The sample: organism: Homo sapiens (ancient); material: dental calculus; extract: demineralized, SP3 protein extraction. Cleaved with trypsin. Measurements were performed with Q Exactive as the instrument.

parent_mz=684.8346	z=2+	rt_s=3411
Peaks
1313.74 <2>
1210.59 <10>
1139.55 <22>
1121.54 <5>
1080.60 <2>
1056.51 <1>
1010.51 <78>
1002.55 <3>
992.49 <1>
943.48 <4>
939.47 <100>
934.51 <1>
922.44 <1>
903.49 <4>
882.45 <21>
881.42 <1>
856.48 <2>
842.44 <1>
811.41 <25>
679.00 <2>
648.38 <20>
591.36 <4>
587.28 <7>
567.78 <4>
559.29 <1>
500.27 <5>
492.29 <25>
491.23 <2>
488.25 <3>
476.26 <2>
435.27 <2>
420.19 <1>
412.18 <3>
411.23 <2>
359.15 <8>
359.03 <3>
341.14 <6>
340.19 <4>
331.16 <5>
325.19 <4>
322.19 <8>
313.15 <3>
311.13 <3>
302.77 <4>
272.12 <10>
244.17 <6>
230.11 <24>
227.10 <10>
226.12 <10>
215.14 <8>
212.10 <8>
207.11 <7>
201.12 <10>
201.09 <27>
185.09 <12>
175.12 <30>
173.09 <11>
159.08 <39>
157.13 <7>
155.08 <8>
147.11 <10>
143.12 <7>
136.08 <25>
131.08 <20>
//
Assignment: SAAEAGAM[+31.9898]GVGLFR
Reliability: fairly high, 90%
Molecular formula: C57H93N17O20S
Precursor error: +3.1 ppm
Explained intensity: 73%
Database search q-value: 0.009
Measured neutral mass: 1367.655 Da
Residues whose order the peaks leave open: S1-A2
Fragment assignments:
939.47: y9
1010.51: y10
159.08: b2
175.12: y1
201.09: int. AE
492.29: y4
811.41: y7
230.11: b3
1139.55: y11
882.45: y8
131.08: a2
648.38: y6
173.09: int. AE-CO
272.12: int. AAE
1210.59: y12
212.10: b3-H2O
322.19: y2
359.15: b4
341.14: b4-H2O
1121.54: y11-H2O
331.16: a4
591.36: y5
412.18: b5-H2O
435.27: y3
922.44: y9-NH3